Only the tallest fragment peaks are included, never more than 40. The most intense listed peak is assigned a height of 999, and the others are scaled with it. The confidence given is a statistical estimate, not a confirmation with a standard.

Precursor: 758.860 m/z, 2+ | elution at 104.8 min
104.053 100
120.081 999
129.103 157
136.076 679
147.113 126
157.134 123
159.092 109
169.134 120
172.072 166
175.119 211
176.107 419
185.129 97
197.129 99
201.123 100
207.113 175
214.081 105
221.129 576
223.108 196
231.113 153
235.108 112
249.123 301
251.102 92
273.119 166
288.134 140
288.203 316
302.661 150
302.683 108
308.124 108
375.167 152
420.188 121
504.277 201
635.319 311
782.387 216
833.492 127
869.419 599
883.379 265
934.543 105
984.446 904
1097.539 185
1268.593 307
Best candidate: FTGNLDSFMSELR
Confidence in the match: 0.99
PTMs: none
Theoretical neutral mass: 1515.7028 Da
Intensity explained: 65%
Annotation: Imm-M = 104.05; Imm-F = 120.08; GN internal = 172.07; y(1) = 175.12; SF-CO internal = 207.11; a(2) = 221.13; b(2)-H2O = 231.11; SF internal = 235.11; b(2) = 249.12; TGN internal = 273.12; b(3)-H2O = 288.13; y(2) = 288.20; b(4) = 420.19; y(4) = 504.28; y(5) = 635.32; y(6) = 782.39; y(7) = 869.42; y(8) = 984.45; y(9) = 1097.54; y(11) = 1268.59

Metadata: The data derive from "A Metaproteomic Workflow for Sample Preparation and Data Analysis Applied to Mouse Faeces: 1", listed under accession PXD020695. Methodological study of metaproteomics on mouse faeces, assessing sample preparation (with or without low speed centrifugation to remove debris) and data analysis strategies such as metagenome-derived versus single-organism databases and one- versus two-step searches. Metaproteome results are compared with metagenome taxonomy and function. Sample details: organism: mouse gut metagenome; material: faeces. Digestion: trypsin. The measurements used Q Exactive HF as the mass spectrometer and HCD for fragmentation.